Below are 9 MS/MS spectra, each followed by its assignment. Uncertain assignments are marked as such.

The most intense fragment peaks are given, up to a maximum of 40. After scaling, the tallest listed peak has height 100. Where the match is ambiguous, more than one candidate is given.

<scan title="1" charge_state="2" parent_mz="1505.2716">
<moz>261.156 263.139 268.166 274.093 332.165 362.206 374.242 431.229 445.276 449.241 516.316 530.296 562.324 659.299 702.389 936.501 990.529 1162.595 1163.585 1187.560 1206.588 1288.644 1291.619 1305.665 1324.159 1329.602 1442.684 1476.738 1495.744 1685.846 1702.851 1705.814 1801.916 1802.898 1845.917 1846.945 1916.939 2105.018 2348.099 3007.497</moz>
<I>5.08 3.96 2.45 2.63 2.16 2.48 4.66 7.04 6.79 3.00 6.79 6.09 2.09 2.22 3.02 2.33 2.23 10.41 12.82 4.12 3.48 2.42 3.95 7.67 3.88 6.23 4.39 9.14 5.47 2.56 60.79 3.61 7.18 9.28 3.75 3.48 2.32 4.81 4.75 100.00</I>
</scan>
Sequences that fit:
* YVVSVLGGQSTDVPEGKEPESFWAALGGK as its M+2 isotope [90%]
Peak identities: 261.16 -> y3 +GGK, 374.24 -> y4 +L, 445.28 -> y5 +A, 516.32 -> y6 +A, 702.39 -> y7 +W, 936.50 -> y9 +SF, 1162.60 -> y11 +PE, 1291.62 -> y12 +E, 1476.74 -> y14 +GK, 1702.85 -> y16 +PE, 1801.92 -> y17 +V, 1916.94 -> y18 +D, 2105.02 -> y20 +ST, 263.14 -> b2 +YV, 362.21 -> b3 +V, 449.24 -> b4 +S, 990.53 -> b10, 1206.59 -> b12 +TD, 1305.67 -> b13 +V, 1845.92 -> b18, 1685.85 -> y16-NH3, 431.23 -> b4-H2O, 530.30 -> b5-H2O, 1288.64 -> b13-NH3, 1495.74 -> parent-NH3 2+, 3007.50 -> parent

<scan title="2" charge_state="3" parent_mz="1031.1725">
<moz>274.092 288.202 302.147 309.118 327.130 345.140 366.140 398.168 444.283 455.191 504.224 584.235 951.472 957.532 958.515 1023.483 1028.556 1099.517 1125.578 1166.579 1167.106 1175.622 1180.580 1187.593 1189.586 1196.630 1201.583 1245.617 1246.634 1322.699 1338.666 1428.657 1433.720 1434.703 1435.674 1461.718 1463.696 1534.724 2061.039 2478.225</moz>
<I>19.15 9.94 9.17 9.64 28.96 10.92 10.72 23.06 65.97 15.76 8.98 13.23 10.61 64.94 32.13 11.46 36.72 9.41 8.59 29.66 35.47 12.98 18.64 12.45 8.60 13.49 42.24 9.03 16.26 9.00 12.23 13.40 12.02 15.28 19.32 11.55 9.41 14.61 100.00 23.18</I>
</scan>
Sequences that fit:
* ETNAGELQVSDGH[+57.0215]FVQFFAPSDLTPLSK [30%]
* ETNAGELQVSD[+57.0215]GHFVQFFAPSDLTPLSK [10%]
Peak identities, taking the likeliest candidate: 444.28 -> y4, 957.53 -> y9, 1028.56 -> y10 +A, 1175.62 -> y11 +F, 1322.70 -> y12 +F, 1245.62 -> y22 2+, 1338.67 -> y24 2+ +GE, 345.14 -> b3 +ETN, 1433.72 -> y13-NH3, 1180.58 -> y21-NH3 2+, 327.13 -> b3-H2O, 398.17 -> b4-H2O, 455.19 -> b5-H2O, 584.24 -> b6-H2O, 1023.48 -> b18-H2O 2+

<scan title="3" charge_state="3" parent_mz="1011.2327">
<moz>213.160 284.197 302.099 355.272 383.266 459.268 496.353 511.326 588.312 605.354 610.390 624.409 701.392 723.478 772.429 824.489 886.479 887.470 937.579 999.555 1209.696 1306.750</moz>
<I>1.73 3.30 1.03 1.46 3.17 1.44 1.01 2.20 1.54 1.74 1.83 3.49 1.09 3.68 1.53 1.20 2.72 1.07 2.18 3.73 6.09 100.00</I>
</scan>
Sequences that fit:
* IVAVIGAVVDVQFDEGLPPILNALE[+57.0215]VAGR [25%]
Peak identities: 588.31 -> y5, 701.39 -> y6 +L, 772.43 -> y7 +A, 886.48 -> y8 +N, 999.56 -> y9 +L, 1209.70 -> y11 +PI, 605.35 -> y11 2+, 1306.75 -> y12 +P, 213.16 -> b2 +IV, 284.20 -> b3 +A, 383.27 -> b4 +V, 496.35 -> b5 +I, 624.41 -> b7 +GA, 723.48 -> b8 +V, 937.58 -> b10 +VD, 355.27 -> a4, 302.10 -> internal DEG

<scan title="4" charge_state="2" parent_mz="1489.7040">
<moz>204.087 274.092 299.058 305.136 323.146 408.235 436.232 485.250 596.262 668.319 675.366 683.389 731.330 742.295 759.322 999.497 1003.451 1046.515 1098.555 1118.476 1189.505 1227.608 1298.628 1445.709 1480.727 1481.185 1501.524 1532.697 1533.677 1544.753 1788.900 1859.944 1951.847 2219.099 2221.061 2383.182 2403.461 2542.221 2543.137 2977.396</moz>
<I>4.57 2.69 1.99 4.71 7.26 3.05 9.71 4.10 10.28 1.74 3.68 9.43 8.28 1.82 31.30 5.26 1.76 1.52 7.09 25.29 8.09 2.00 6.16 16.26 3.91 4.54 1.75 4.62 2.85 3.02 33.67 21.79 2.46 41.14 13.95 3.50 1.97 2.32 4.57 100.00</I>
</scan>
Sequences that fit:
* HGQIC[+57.0215]YPFDAPFVFAEVNSDVVFYR as its M+1 isotope [99%]
Peak identities: 485.25 -> y3 +FYR, 683.39 -> y5 +VV, 999.50 -> y8 +NSD, 1098.56 -> y9 +V, 1227.61 -> y10 +E, 1298.63 -> y11 +A, 1445.71 -> y12 +F, 1544.75 -> y13 +V, 1788.90 -> y15 +PF, 1859.94 -> y16 +A, 2219.10 -> y19 +PFD, 2542.22 -> y21 +C[+57.0215]Y, 323.15 -> b3 +HGQ, 436.23 -> b4 +I, 596.26 -> b5 +C[+57.0215], 759.32 -> b6 +Y, 1003.45 -> b8 +PF, 1118.48 -> b9 +D, 1189.51 -> b10 +A, 1532.70 -> b13 +PFV, 305.14 -> b3-H2O, 742.30 -> b6-NH3, 408.24 -> a4, 731.33 -> a6, 2977.40 -> parent

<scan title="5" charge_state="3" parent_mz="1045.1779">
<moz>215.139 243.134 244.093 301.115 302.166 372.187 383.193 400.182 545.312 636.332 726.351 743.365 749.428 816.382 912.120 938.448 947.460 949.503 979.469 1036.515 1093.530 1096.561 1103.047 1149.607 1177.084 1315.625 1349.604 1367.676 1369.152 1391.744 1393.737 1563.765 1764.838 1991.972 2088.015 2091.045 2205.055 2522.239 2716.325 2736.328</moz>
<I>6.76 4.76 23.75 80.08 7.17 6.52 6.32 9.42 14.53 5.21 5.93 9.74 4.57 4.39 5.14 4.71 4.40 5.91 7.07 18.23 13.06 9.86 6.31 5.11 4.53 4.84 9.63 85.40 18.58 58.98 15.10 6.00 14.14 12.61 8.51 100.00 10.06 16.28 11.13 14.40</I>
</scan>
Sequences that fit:
* [+43.0058]-EAGVPDGLFNVVQGGAETGSLLC[+57.0215]HHPMVAK [40%]
Peak identities: 545.31 -> y5, 979.47 -> y8 +C[+57.0215]HH, 1764.84 -> y17, 1991.97 -> y19 +VQ, 2091.05 -> y20 +V, 2205.06 -> y21 +N, 1103.05 -> y21 2+, 2522.24 -> y24 +GLF, 1367.68 -> y26 2+ +PD, 244.09 -> b2 +[+43.0058]-EA, 301.12 -> b3 +G, 400.18 -> b4 +V, 938.45 -> y18-NH3 2+, 2716.33 -> y26-H2O, 372.19 -> a4, 383.19 -> internal PDGL

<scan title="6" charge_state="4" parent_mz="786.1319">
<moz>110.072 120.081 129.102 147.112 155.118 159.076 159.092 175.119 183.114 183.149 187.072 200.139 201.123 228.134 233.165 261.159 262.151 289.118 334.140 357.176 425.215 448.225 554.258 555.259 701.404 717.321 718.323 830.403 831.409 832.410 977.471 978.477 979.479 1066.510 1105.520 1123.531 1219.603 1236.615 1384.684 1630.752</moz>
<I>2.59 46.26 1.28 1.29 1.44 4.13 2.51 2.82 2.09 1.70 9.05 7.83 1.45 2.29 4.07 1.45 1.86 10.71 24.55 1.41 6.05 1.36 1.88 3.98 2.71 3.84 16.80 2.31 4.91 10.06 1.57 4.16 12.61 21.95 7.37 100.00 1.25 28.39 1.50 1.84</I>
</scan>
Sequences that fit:
* NIEVPETHVATFEC[+57.0215]EVSHFNVPSAWLK as its M+1 isotope [30%]
* NIEVPETHVATFEC[+57.0215]EVSHFN[+0.9840]VPSAWLK [20%]
Peak identities, taking the likeliest candidate: 147.11 -> y1 +K, 701.40 -> y6, 228.13 -> b2 +NI, 357.18 -> b3 +E, 129.10 -> y1-H2O, 200.14 -> a2, 110.07 -> Imm-H, 120.08 -> Imm-F, 159.09 -> Imm-W

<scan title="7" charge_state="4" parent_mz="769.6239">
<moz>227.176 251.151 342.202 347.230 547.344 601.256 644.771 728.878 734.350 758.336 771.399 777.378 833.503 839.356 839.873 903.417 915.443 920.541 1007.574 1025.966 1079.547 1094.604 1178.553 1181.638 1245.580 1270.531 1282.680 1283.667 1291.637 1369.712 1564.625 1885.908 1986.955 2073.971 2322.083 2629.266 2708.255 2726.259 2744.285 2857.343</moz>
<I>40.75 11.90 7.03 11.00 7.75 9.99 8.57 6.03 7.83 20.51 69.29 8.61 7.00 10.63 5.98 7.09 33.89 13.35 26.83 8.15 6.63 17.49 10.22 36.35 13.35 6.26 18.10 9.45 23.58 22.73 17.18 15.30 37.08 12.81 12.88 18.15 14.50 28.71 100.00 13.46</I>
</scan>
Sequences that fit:
* LLDGGASSMISTGGGGGGGSSSTSSSSTK[+57.0215]SITVK [40%]
Peak identities: 347.23 -> y3 +TVK, 547.34 -> y5 +SI, 833.50 -> y7 +TK[+57.0215], 920.54 -> y8 +S, 1007.57 -> y9 +S, 1094.60 -> y10 +S, 1181.64 -> y11 +S, 1282.68 -> y12 +T, 1369.71 -> y13 +S, 728.88 -> y14 2+ +S, 1885.91 -> y21, 227.18 -> b2 +LL, 342.20 -> b3 +D

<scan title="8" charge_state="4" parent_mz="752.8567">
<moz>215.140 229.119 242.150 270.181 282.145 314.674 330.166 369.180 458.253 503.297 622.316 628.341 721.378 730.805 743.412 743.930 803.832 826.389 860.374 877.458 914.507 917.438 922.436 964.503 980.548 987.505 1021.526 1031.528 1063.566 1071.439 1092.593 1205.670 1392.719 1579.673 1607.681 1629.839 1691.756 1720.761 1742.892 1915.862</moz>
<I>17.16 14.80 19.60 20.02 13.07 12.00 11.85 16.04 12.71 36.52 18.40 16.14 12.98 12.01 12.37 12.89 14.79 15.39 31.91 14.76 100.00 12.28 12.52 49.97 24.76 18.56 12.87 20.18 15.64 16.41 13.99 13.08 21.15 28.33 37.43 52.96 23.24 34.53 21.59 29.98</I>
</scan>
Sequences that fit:
* C[+57.0215]EVMHGIEDTQDSITLDVSGVVFHYR as its M+1 isotope [90%]
Peak identities: 622.32 -> y4, 721.38 -> y5 +V, 877.46 -> y7 +GV, 964.50 -> y8 +S, 1063.57 -> y9 +V, 1392.72 -> y12 +TLD, 1071.44 -> b9

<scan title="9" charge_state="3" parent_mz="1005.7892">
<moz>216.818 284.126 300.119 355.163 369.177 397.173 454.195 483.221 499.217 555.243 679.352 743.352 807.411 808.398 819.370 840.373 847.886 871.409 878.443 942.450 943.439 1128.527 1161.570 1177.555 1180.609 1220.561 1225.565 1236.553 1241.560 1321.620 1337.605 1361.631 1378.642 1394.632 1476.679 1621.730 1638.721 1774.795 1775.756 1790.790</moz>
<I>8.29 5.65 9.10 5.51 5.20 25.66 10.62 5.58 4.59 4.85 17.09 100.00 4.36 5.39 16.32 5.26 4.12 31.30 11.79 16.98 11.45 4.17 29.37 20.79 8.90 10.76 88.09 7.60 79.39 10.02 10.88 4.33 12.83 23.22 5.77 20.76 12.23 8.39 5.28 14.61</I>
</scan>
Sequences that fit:
* GAP[+15.9949]GPPGPSGPQGFTGP[+15.9949]PGEP[+15.9949]GEAGAP[+15.9949]GPM[+15.9949]GPR [20%]
* GAP[+15.9949]GPPGPSGPQGFTGP[+15.9949]P[+15.9949]GEPGEAGAP[+15.9949]GPM[+15.9949]GPR [15%]
Peak identities, taking the likeliest candidate: 743.35 -> y7, 871.41 -> y9 +GA, 942.45 -> y10 +A, 1128.53 -> y12 +GE, 1241.56 -> y13 +P[+15.9949], 819.37 -> y17 2+, 847.89 -> y18 2+ +G, 1220.56 -> b14, 1321.62 -> b15 +T, 1378.64 -> b16 +G, 1774.80 -> b20, 679.35 -> y7-CH4SO, 807.41 -> y9-CH4SO, 1177.56 -> y13-CH4SO, 1361.63 -> b16-NH3, 284.13 -> internal PGE, 300.12 -> internal GEP[+15.9949], 369.18 -> internal TGP[+15.9949]P, 397.17 -> internal P[+15.9949]PGE, 454.20 -> internal PGEP[+15.9949]G, 499.22 -> internal P[+15.9949]GEAGA

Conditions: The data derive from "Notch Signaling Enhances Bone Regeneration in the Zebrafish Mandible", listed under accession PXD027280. organism=Danio rerio. Protein digestion was performed with trypsin. The mass spectrometer was Q Exactive HF. Fragment m/z values are singly charged equivalents where a charge could be assigned, and as recorded otherwise.